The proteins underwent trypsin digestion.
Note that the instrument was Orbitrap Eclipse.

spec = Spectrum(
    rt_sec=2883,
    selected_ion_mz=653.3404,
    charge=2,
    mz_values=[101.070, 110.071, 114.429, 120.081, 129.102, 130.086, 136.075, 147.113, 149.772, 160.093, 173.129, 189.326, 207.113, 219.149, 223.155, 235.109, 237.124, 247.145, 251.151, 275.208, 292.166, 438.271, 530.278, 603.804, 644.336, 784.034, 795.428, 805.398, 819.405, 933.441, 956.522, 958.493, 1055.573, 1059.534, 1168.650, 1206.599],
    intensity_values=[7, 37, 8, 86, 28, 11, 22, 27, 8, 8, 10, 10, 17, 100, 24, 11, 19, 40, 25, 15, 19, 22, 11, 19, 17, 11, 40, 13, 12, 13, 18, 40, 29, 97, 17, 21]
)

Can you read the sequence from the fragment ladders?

A neutral mass of 1304.666 Da follows from the precursor at m/z 653.3404 with charge 2+.

y series, read from the C-terminus, beginning at water plus a proton (19.018):
y1 147.113: +128.095 = K
y2 275.208: +128.095 = K
y3 438.271: +163.063 = Y
y 795.428: +357.157 = an unread stretch
y 958.493: +163.065 = Y
y 1059.534: +101.041 = T
y 1206.599: +147.065 = F
Whole peptide (MH+) minus the last y ion: 99.07 = V

Combined: VFTY(357.157 Da)YKK. These steps give only the mass of each gap.

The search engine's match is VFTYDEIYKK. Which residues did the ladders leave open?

- DEI: calculated 357.154, observed 357.157
Calculated mass 1304.665 Da; observed 1304.666 Da.

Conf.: 99%
Ion assignments: a(2) (219.15); y(8) (1059.53); immonium F (120.08); y(6) (795.43); y(7) (958.49); b(2) (247.15); y(1)-H2O (129.10); y(1) (147.11); y(3) (438.27); immonium Y (136.08); y(9) (1206.60); internal YK (292.17); y(9)²⁺ (603.80); precursor-H2O²⁺ (644.34); y(2) (275.21); y(1)-NH3 (130.09); y(8)²⁺ (530.28)